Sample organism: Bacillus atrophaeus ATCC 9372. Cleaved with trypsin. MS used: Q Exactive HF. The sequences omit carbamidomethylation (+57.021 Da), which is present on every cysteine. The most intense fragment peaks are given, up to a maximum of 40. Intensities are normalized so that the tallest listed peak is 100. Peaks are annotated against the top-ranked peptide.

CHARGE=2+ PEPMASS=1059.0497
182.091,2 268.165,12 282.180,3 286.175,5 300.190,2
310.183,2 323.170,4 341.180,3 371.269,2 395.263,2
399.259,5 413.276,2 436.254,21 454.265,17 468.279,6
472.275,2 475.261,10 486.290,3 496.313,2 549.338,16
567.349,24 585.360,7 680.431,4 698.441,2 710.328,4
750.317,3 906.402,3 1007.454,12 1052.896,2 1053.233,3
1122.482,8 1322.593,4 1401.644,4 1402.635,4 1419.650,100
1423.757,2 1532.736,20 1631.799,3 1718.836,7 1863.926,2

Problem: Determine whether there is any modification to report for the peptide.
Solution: The answer is no.

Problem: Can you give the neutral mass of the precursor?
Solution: 2116.085 Da, from (m/z − 1.00728) × 2.

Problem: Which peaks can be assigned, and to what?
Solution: 475.26 (y4), 750.32 (y6), 906.40 (y8), 1007.45 (y9), 1122.48 (y10), 1322.59 (y12), 1419.65 (y13), 710.33 (y13++), 1532.74 (y14), 1631.80 (y15), 1718.84 (y16), 286.18 (b3), 399.26 (b4), 486.29 (b5), 585.36 (b6), 698.44 (b7), 1401.64 (y13-H2O), 1402.64 (y13-NH3), 268.17 (b3-H2O), 468.28 (b5-H2O), 567.35 (b6-H2O), 680.43 (b7-H2O), 282.18 (internal-ISV-H2O), 300.19 (internal-ISV), 413.28 (internal-IISV)

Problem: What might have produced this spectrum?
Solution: ATIISVIPSIDTGVCDAQTR
How sure: 99%